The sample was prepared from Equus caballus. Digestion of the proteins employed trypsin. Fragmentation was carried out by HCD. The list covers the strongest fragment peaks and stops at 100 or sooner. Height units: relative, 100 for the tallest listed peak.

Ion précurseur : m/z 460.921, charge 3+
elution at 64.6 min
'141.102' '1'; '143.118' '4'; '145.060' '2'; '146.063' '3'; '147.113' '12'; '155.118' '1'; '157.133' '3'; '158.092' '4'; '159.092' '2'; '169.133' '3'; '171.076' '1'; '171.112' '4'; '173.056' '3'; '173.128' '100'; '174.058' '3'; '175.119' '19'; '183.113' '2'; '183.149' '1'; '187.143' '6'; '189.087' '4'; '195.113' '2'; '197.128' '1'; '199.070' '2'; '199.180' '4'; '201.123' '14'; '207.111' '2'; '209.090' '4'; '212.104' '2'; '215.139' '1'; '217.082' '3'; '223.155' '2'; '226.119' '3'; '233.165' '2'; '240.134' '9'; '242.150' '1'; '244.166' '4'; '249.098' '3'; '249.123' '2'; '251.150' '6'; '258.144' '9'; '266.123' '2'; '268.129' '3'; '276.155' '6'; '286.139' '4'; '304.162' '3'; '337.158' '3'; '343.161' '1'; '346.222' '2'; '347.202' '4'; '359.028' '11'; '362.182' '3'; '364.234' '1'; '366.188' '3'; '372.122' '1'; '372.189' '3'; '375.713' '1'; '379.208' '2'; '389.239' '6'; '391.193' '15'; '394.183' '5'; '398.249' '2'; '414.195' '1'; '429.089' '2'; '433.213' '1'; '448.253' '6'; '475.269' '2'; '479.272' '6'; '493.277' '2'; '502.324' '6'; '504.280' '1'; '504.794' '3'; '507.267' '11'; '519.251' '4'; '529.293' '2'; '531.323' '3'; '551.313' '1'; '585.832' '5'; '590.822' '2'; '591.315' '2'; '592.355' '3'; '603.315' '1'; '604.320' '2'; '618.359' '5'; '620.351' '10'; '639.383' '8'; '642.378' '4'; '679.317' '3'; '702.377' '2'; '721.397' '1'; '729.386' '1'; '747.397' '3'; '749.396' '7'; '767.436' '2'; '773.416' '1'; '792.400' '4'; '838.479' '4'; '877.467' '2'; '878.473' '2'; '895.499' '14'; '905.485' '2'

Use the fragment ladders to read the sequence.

Precursor record: m/z 460.921 | charge 3+ | neutral mass 1379.741 Da.

Reading from the C-terminal end, the y series starts at water plus a proton (19.018):
y1 147.113: +128.095 = K
y2 276.155: +129.042 = E
y3 389.239: +113.084 = L/I
y4 502.324: +113.085 = L/I
y5 639.383: +137.059 = H
y6 767.436: +128.053 = Q
y7 838.479: +71.043 = A
y8 895.499: +57.020 = G
Last y ion to MH+: 485.25 = residues not identified by this step

b series, read from the N-terminus, beginning at a proton (1.007):
b2 201.123: +200.116 = a gap that fits L/I + S, or T + V (order open)
b3 258.144: +57.021 = G

From b 258.144, y 895.499 and the neutral mass: 228.11 = a gap that fits D + L/I, or E + V, or M + P (order open)

The steps fix {200.116}G{228.11}GAQHLLEK, where a mass stands for residues that they leave open. I and L are not distinguished.

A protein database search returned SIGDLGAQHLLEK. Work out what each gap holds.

- SI: calculated 200.116, observed 200.116
- DL: calculated 228.111, observed 228.11
The peptide's calculated mass is 1379.741 Da.

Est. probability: 0.99
Peak annotations: 143.118 (int(IG-CO)), 145.060 (int(GD-CO)), 147.113 (y1), 171.112 (int(IG)), 173.056 (int(GD)), 173.128 (a2), 183.113 (b2-H2O), 201.123 (b2), 223.155 (int(HL-CO)), 240.134 (b3-H2O), 242.150 (int(LGA)), 251.150 (int(HL)), 258.144 (b3), 266.123 (int(QH)), 276.155 (y2), 286.139 (int(IGD)), 343.161 (int(GDLG)), 364.234 (int(HLL)), 375.713 (y6-NH3++), 379.208 (int(QHL)), 389.239 (y3), 394.183 (int(GAQH)), 448.253 (y8++), 493.277 (int(HLLE)), 502.324 (y4), 504.794 (y9++), 590.822 (y11++), 639.383 (y5), 767.436 (y6), 838.479 (y7), 878.473 (y8-NH3), 895.499 (y8)